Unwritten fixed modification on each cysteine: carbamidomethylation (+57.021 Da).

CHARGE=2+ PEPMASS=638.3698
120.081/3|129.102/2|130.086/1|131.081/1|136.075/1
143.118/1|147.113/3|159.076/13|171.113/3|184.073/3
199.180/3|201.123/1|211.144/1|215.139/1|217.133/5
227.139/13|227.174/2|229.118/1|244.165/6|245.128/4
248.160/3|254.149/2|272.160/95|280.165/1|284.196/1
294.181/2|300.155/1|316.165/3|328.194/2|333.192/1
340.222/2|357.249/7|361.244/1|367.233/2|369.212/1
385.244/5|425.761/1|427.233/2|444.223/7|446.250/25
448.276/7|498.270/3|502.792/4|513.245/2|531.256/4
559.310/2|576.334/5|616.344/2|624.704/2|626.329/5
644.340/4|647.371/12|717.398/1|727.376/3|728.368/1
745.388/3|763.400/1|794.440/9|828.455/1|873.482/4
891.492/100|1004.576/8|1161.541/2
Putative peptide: TGLLPFAQSLTK (confident, 99%)
Precursor error: +1.3 ppm | Matched intensity: 86% | Bonds covered: 10 of 11 | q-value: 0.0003 | Protein match: Aicarft impchase bienzyme (ADE10, A0A0F7SIV7) | Position in protein: 18-29
Fragment annotation: imm. F (120.081); y1-H2O (129.102); y1-NH3 (130.086); a2 (131.081); int(GL-CO) (143.118); y1 (147.113); b2 (159.076); int(GL) (171.113); int(LL-CO) (199.180); int(SL) (201.123); int(LP) (211.144); int(LT) (215.139); int(PF-CO) (217.133); int(LL) (227.174); a3 (244.165); int(PF) (245.128); y2 (248.160); b3-H2O (254.149); b3 (272.160); int(GLL) (284.196); int(PFA) (316.165); a4 (357.249); y3 (361.244); b4-H2O (367.233); b4 (385.244); int(PFAQ) (444.223); y8^2 (446.250); y4 (448.276); y9^2 (502.792); int(PFAQS) (531.256); y5-NH3 (559.310); y5 (576.334); int(PFAQSL) (644.340); y6 (647.371); y7 (794.440); b8 (828.455); y8-H2O (873.482); y8 (891.492); y9 (1004.576)

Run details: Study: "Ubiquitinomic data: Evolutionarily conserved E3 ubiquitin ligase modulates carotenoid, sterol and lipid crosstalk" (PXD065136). This sample is of Phaffia rhodozyma origin. Proteins were subjected to digestion with trypsin. Spectra from Q Exactive HF-X, fragmentation method HCD.